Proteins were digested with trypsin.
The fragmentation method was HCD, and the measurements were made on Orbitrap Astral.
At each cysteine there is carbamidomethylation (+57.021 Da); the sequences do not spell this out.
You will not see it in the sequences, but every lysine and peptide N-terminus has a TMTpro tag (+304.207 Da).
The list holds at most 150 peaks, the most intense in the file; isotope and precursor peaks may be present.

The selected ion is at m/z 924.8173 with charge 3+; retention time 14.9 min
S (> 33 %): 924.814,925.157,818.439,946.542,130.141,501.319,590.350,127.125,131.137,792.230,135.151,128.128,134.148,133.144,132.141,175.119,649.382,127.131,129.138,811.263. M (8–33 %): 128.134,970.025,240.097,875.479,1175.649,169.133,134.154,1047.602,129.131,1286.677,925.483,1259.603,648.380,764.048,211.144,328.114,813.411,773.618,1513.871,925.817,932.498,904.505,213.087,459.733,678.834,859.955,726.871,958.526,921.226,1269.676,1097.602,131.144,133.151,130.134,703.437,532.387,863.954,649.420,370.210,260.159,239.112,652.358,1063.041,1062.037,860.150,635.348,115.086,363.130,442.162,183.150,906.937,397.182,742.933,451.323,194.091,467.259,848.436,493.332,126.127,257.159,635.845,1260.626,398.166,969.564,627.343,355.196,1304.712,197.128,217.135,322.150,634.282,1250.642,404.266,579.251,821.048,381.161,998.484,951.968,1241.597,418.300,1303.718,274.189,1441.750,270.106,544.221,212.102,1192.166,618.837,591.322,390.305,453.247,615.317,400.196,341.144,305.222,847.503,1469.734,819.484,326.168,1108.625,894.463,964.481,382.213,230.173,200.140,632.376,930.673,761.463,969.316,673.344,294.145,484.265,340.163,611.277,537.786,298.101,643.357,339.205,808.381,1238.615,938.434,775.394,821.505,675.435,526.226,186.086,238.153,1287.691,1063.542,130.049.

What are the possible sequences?
GLDLN(deam)GGPDDPLQQTGQLFGGLVR
How sure: 98%
Other contenders: none found

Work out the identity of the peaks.
p^3+ 924.814, p^3+ isotope 925.157, y9 946.542, tag reporter 130.141, y5 501.319, b3 590.350, tag reporter 127.125, tag reporter 131.137, tag reporter 135.151, tag reporter 128.128, tag reporter 134.148, tag reporter 133.144, tag reporter 132.141, y1 175.119, tag reporter 127.131, tag reporter 129.138, tag reporter 128.134, b6 875.479, y11 1175.649, tag reporter 134.154, y10 1047.602, tag reporter 129.131, y12-17 1286.677, p^3+ 2nd isotope 925.483, b10 1259.603, y6 648.380, int PDD 328.114, y14 1513.871, p^3+ 3rd isotope 925.817, b7 932.498, a7 904.505, tag reporter 131.144, tag reporter 133.151, tag reporter 130.134, b4 703.437, y16-17^2+ 863.954, int LQQ 370.210, y12^2+ 652.358, int PLQQ 467.259, tag reporter 126.127, y2-17 257.159, y12 isotope 1304.712, b10-18 1241.597, y12 1303.718, y2 274.189, a12 1441.750, int GPD 270.106, int GGP 212.102, b12 1469.734, int DPL 326.168, y7 761.463, y12-18^2+ 643.357, int PLQ 339.205, a4 675.435, y12-17 isotope 1287.691

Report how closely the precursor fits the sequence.
The calculated m/z is 924.8211, so the error is -4.1 ppm.

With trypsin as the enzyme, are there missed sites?
No site was missed.

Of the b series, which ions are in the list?
b3, b4, b6, b7, b10 and b12.

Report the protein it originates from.
Band 3 anion transport protein (SLC4A1, P02730), residues 361 to 384.